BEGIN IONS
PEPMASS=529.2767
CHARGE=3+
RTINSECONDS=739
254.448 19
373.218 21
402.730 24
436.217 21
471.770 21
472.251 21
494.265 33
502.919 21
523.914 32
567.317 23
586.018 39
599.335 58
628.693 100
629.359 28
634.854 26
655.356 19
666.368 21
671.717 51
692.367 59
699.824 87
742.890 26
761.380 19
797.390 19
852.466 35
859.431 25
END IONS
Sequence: TTDAPIKNEANNGLK (fairly confident)
Mods: none; Molecular formula: C66H112N20O25; Mass error: -1.6 ppm; Share of listed intensity explained: 27%; Observed mass: 1584.808 Da
Fragment ions: {"494.265": "y9^2", "599.335": "y11^2", "634.854": "y12^2", "692.367": "y13^2", "742.890": "y14^2", "859.431": "y8"}

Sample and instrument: Peptides were generated by digestion with trypsin. Which instrument and fragmentation? Orbitrap Exploris 480 and HCD.